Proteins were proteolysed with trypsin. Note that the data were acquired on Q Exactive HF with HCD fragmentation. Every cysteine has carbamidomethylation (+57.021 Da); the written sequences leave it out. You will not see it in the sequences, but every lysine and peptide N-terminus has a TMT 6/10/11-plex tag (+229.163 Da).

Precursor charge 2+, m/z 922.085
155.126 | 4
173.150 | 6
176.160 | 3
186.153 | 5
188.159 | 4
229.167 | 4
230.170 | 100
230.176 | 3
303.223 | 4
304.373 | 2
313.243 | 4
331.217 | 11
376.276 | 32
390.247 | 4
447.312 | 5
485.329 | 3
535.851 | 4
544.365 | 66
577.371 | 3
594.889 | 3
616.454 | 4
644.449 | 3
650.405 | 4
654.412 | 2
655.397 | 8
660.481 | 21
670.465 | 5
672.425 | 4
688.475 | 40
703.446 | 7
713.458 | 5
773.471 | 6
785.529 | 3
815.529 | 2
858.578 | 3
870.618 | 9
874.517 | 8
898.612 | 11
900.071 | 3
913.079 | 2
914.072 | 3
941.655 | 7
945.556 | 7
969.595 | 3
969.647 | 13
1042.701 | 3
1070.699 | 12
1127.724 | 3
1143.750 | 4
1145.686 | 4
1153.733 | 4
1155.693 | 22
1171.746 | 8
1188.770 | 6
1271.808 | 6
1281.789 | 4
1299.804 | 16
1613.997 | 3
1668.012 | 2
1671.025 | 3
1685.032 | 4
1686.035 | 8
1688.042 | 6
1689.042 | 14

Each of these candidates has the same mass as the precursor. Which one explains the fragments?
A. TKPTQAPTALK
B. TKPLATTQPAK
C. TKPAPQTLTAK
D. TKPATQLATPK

TKPLATTQPAK, option B. Ion types: b and y; matched: 5 for A, 19 for B, 6 for C and 5 for D.

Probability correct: 99%
Peak annotations: {"cleaved tag": 230.170, "a1": 303.223, "b1": 331.217, "y1": 376.276, "y2": 447.312, "b5++": 485.329, "b6++": 535.851, "y3": 544.365, "b7-H2O++": 577.371, "b8++": 650.405, "y4-H2O": 654.412, "y4-NH3": 655.397, "a2": 660.481, "b2-H2O": 670.465, "y4": 672.425, "b2": 688.475, "y5": 773.471, "b3": 785.529, "a4": 870.618, "y6": 874.517, "b4": 898.612, "p-H2O++": 913.079, "a5": 941.655, "y7": 945.556, "b5": 969.647, "a6": 1042.701, "b6": 1070.699, "a7": 1143.750, "b7-H2O": 1153.733, "y9": 1155.693, "b7": 1171.746, "a8": 1271.808, "b8-H2O": 1281.789, "b8": 1299.804}